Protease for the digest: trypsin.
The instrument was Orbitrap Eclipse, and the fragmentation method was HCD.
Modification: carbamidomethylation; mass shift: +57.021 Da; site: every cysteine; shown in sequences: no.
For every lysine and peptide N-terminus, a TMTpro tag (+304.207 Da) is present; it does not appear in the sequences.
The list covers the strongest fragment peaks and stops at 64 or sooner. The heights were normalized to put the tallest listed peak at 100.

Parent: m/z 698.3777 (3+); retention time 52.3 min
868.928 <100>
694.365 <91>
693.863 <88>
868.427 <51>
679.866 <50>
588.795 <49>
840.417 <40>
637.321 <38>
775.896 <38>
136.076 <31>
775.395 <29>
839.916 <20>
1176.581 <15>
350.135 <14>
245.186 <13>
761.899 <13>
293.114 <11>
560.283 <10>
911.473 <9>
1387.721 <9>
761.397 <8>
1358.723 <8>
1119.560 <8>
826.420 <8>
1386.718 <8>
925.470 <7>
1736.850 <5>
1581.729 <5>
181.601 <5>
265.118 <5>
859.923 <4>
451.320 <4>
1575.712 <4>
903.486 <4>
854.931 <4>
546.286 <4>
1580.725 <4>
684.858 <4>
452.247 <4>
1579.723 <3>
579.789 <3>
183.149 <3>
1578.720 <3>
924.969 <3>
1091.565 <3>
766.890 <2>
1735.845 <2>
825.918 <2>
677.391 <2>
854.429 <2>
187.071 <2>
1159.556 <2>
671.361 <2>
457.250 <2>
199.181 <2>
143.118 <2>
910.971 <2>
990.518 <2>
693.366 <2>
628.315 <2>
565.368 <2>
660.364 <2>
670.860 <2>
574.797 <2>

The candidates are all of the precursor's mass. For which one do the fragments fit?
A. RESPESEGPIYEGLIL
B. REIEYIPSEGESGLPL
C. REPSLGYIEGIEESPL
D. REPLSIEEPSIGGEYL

Candidate A.

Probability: 99%
Identified fragments: 136.076 is imm Y; 187.071 is EG internal; 245.186 is y2; 265.118 is YE-CO internal; 293.114 is YE internal; 350.135 is YEG internal; 452.247 is b5^2; 560.283 is b7^2; 579.789 is b8-H2O^2; 588.795 is b8^2; 628.315 is b9-H2O^2; 637.321 is b9^2; 660.364 is b3-NH3; 677.391 is b3; 684.858 is b10-H2O^2; 693.863 is b10^2; 694.365 is b10^2 isotope; 775.395 is b11^2; 775.896 is b11^2 isotope; 839.916 is b12^2; 868.427 is b13^2; 868.928 is b13^2 isotope; 903.486 is b5; 924.969 is b14^2; 990.518 is b6; 1091.565 is a7; 1119.560 is b7; 1159.556 is b8-NH3; 1176.581 is b8; 1358.723 is a10; 1386.718 is b10; 1387.721 is b10 isotope; 1735.845 is b13